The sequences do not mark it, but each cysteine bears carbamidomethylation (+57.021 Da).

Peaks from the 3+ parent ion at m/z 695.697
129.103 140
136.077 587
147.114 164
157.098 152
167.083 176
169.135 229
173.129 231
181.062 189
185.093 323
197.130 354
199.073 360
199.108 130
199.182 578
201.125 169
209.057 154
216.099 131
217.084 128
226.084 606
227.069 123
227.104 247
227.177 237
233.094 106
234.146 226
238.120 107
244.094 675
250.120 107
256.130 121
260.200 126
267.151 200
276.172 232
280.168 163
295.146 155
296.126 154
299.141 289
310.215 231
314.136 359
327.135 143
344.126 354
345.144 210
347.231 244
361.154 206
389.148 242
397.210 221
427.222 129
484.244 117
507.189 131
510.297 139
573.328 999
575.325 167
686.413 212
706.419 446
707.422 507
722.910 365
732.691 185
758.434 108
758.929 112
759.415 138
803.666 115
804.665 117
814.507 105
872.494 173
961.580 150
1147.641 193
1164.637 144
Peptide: ENYYAPSLGEFKIPESIK (99%)
Mods: none
Elemental formula: C97H145N21O30
Theoretical neutral mass: 2084.0466 Da
Cleavages seen: 11 of 17
Protein: NADH dehydrogenase [ubiquinone] 1 alpha subcomplex subunit 9, mitochondrial (MGAL_10B042570, A0A8B6HF84)
Explained peaks: 573.328 = y5; 244.094 = b2; 226.084 = b2-18; 136.077 = imm(Y); 722.910 = y13^2; 314.136 = int PES; 347.231 = y3; 389.148 = b3-18; 686.413 = y6; 1147.641 = y10; 147.114 = y1; 296.126 = int PES-18; 961.580 = y8; 129.103 = y1-18; 216.099 = a2; 427.222 = int IPES; 260.200 = y2; 227.069 = b2-17; 256.130 = int APS; 484.244 = int PSLGE; 758.929 = y14^2 isotope; 758.434 = y14^2; 238.120 = int APS-18; 814.507 = y7

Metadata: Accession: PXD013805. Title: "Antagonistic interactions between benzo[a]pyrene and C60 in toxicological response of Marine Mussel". The sample derives from Mytilus galloprovincialis. Protease for the digest: trypsin. Recorded on LTQ Orbitrap Velos.